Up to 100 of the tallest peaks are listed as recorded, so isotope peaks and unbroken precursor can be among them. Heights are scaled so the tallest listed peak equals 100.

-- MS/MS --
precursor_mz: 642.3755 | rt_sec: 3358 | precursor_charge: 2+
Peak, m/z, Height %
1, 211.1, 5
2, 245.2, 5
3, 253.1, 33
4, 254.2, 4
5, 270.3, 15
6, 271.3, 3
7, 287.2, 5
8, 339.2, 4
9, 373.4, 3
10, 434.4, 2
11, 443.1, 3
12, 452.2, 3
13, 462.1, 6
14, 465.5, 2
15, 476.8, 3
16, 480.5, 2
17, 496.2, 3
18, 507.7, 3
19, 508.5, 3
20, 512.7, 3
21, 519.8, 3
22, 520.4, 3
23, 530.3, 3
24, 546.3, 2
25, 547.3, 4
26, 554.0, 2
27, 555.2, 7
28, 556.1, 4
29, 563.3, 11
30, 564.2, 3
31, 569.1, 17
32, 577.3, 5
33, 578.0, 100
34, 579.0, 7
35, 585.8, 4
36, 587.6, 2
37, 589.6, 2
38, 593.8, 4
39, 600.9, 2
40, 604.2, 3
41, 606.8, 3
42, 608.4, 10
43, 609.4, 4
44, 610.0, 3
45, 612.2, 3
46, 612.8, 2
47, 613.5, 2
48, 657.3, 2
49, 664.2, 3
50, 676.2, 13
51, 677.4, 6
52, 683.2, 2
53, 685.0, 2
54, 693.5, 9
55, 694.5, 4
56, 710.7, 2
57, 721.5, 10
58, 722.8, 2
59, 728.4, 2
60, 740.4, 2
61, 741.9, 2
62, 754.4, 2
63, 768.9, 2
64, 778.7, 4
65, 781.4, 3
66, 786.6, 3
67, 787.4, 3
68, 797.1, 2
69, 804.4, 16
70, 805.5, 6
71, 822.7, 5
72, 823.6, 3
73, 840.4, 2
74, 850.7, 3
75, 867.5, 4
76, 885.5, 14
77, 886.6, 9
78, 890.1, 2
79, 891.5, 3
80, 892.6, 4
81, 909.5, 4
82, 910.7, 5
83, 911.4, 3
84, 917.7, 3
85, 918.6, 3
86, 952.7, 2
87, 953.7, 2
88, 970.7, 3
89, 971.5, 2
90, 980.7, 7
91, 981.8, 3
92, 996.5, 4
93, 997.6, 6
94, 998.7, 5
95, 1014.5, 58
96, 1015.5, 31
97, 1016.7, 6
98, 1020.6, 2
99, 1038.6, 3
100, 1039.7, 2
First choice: LRPLQITSARE
Chance of being right: 99%
Theoretical neutral mass: 1282.7357 Da
Matched intensity: 40%
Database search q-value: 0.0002
From protein: Small ribosomal subunit protein eS7 (rps7, Q10101)
Position in protein: 40-50
Taxon: Schizosaccharomyces pombe
Peaks accounted for: b2-NH3 at 253.1, b2 at 270.3, y5 at 563.3, y5 13C at 564.2, b10^2 at 569.1, b5 at 608.4, b5 13C at 609.4, y6 at 676.2, y6 13C at 677.4, a6 at 693.5, b6 at 721.5, y7 at 804.4, b8-H2O at 891.5, b8-NH3 at 892.6, b8 at 909.5, y9-H2O at 996.5, y9 at 1014.5, y9 13C at 1015.5

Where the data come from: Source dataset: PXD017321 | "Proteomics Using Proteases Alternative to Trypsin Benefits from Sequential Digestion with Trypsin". Source species: Schizosaccharomyces pombe OY26. Experimental condition: strain: oy26; material: whole cell lysate; extract: in-gel digest with GluC. Peptides were produced with Glu-C as the protease. Recorded with CID fragmentation (instrument: LTQ Orbitrap Elite). Low-resolution MS/MS; allow 0.5 m/z on fragment masses.